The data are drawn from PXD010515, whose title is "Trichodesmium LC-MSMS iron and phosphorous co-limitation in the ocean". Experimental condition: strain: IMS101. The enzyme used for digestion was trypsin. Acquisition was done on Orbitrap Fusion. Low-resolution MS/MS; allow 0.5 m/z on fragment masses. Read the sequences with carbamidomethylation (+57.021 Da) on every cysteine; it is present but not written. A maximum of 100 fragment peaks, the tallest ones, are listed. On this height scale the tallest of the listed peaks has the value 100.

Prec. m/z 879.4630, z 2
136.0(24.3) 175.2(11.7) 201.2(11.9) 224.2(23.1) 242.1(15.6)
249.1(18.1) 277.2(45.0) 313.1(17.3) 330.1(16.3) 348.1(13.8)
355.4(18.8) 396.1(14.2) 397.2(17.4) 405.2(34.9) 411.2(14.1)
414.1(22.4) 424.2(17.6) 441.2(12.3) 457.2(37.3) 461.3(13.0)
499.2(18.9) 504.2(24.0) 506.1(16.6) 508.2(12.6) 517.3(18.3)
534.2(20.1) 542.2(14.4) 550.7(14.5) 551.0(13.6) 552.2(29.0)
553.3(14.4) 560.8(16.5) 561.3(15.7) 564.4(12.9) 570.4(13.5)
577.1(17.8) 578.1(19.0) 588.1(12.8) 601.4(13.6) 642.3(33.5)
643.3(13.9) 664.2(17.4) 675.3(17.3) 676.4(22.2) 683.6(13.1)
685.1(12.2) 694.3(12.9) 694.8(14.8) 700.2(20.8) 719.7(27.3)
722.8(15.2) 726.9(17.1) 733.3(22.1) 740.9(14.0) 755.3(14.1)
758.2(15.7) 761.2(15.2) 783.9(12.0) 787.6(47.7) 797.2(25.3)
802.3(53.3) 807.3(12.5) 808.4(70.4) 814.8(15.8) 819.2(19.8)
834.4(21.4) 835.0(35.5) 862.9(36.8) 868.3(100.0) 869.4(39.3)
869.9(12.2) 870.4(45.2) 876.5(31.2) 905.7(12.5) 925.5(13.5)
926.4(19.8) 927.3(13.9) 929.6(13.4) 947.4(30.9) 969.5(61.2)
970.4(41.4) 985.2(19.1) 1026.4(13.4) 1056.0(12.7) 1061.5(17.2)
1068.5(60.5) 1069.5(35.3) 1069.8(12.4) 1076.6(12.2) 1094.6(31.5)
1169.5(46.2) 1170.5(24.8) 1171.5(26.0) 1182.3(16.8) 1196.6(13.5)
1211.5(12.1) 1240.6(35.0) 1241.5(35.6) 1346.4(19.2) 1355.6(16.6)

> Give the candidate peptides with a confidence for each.
YLQLATVTPEGQPANR
P(correct): 0.99

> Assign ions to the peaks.
y1 175.2
a2 249.1
b2 277.2
b3 405.2
y4 457.2
a5 561.3
y6 642.3
y6 isotope 643.3
y8 868.3
y8 isotope 869.4
p-H2O(2+) 870.4
y9 969.5
y9 isotope 970.4
y10 1068.5
y10 isotope 1069.5
y11 1169.5
y11 isotope 1170.5
y12 1240.6

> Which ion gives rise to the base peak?
That peak, m/z 868.3, is y8: the last 8 residues (PEGQPANR), charge 1+.

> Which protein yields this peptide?
Pyridoxamine 5'-phosphate oxidase-related, FMN-binding (Tery_3018, Q110A1), residues 33 to 48.

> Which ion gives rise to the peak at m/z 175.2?
The signal at m/z 175.2 corresponds to y1, namely the last residue (R), charge 1+.